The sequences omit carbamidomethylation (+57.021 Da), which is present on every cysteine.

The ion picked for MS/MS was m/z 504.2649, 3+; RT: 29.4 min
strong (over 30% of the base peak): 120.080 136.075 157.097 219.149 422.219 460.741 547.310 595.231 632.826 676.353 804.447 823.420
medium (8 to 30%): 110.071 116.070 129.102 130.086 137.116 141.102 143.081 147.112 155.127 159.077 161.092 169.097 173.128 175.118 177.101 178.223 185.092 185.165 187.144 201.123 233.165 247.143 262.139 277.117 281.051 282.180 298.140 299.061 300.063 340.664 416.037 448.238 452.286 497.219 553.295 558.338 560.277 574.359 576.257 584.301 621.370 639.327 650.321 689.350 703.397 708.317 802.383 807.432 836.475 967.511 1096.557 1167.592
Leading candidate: FVPAEMGTHTVSVK[Label:13C(6)15N(2)]
Confidence: medium, 80%
Lower-ranked matches: other - very low, 20%
Measured neutral mass: 1509.773 Da
Fragment assignments:
- 110.071: immonium H
- 120.080: immonium F
- 137.116: y1-H2O
- 155.127: y1
- 219.149: a2
- 247.143: b2
- 298.140: int(PAE)
- 422.219: y12+++
- 584.301: y11++
- 632.826: y12++
- 836.475: y8
- 967.511: y9
- 1096.557: y10
- 1167.592: y11

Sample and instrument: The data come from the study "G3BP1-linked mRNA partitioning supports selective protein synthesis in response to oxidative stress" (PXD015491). Sampled organism(s): Homo sapiens. Sample details: strain: PC-3; material: cells; extract: streptavidin pull-down of APEX-biotinylated proteins; silac mix: light empty-vector APEX control and heavy APEX-G3BP1. Peptides were generated by digestion with trypsin. Acquisition details: instrument Orbitrap Fusion Lumos, fragmentation HCD.